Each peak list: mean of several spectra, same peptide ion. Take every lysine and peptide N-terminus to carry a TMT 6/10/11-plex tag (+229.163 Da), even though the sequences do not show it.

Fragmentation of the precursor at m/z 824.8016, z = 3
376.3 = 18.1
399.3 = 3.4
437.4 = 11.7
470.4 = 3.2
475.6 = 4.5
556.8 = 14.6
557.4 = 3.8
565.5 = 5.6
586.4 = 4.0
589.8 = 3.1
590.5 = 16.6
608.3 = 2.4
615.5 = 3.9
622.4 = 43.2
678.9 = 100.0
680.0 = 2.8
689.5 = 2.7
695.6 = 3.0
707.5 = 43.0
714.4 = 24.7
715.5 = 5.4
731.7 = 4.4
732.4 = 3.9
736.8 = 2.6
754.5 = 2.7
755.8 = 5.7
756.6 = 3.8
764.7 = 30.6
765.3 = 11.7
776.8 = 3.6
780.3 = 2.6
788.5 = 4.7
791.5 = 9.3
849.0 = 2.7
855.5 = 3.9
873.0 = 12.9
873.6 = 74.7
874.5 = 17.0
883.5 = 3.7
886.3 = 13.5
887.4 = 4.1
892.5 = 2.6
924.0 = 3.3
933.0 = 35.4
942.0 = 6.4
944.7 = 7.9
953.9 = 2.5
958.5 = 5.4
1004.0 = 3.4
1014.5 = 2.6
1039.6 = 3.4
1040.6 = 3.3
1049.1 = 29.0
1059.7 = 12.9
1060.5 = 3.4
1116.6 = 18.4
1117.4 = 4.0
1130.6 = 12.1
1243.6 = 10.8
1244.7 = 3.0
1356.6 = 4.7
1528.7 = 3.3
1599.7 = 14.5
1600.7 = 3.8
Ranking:
  GLWQPFTALLGDAPSVDVK | confident, 99%
Bond coverage: 13 of 18; Order taken from the database: G1-W3, P5-F6, T7-A8, G11-D12
Peak labels: {"376.3": "y1", "437.4": "y6++", "475.6": "y2", "586.4": "b3", "590.5": "y3", "615.5": "y10++", "622.4": "b9++", "678.9": "b10++", "689.5": "y4", "707.5": "y12++ or b11++", "714.4": "b4", "715.5": "b4 isotope", "764.7": "b12++", "791.5": "b13-H2O++", "849.0": "b14++", "855.5": "y6-H2O", "873.6": "y6", "874.5": "y6 isotope", "892.5": "b15++", "933.0": "b16-H2O++", "942.0": "b16++", "944.7": "y7", "958.5": "b6", "1049.1": "b18++", "1059.7": "y8 or b7", "1116.6": "y9", "1117.4": "y9 isotope", "1130.6": "b8", "1243.6": "b9", "1244.7": "b9 isotope", "1528.7": "b12", "1599.7": "b13", "1600.7": "b13 isotope"}

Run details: Taxonomy: Zea mays. Acquired with CID fragmentation. The fragment scans are low resolution (about ±0.5 m/z).